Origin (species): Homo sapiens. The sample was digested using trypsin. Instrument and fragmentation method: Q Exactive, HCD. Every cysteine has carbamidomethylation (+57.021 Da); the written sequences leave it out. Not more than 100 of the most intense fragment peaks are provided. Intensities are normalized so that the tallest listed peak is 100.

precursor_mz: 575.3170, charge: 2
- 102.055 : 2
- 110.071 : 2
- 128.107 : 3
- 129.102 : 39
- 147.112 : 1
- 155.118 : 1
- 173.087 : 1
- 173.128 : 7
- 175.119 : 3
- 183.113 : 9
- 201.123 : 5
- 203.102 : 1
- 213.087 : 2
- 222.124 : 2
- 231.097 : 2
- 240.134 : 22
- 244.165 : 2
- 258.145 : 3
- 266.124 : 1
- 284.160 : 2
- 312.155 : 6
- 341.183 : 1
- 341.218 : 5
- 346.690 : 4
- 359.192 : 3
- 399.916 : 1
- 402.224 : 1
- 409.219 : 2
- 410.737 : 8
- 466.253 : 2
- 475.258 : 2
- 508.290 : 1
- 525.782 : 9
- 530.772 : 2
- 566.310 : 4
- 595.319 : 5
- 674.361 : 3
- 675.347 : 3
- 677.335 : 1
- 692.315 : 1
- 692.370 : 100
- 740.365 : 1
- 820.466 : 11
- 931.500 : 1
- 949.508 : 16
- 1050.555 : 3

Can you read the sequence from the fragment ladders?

The neutral mass calculated from the precursor m/z 575.3170 and charge 2+ is 1148.619 Da.

y ladder from the C-terminus, baseline water + proton = 19.018:
y1 175.119: +156.101 = R
y3 409.219: +234.100 = perhaps A + Y, or F + S, or H + P (order unknown)
y4 508.290: +99.071 = V
y5 595.319: +87.029 = S
y6 692.370: +97.051 = P
y7 820.466: +128.096 = K
y8 949.508: +129.042 = E
y9 1050.555: +101.047 = T
Between the last y ion and the whole peptide (MH+): 99.07 = V

Putting the steps together: VTEKPSV(234.100 Da)R. This is not a full sequence.

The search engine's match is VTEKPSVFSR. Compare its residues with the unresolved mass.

234.100 = FS (calculated 234.100)
Its calculated mass is 1148.619 Da, and the precursor gives 1148.619.

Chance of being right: 0.99
Annotation:
m/z 102.055: imm. E
m/z 173.128: a2+
m/z 175.119: y1+
m/z 183.113: b2-H2O+
m/z 201.123: b2+
m/z 203.102: internal-TE-CO
m/z 213.087: internal-TE-H2O
m/z 231.097: internal-TE
m/z 240.134: internal-EK-H2O
m/z 258.145: internal-EK
m/z 284.160: internal-PSV
m/z 312.155: b3-H2O+
m/z 341.183: internal-TEK-H2O
m/z 346.690: y6++
m/z 359.192: internal-TEK
m/z 402.224: y7-NH3++
m/z 409.219: y3+
m/z 410.737: y7++
m/z 466.253: y8-H2O++
m/z 475.258: y8++
m/z 508.290: y4+
m/z 525.782: y9++
m/z 566.310: precursor-H2O++
m/z 595.319: y5+
m/z 674.361: y6-H2O+
m/z 675.347: y6-NH3+
m/z 692.370: y6+
m/z 820.466: y7+
m/z 931.500: y8-H2O+
m/z 949.508: y8+
m/z 1050.555: y9+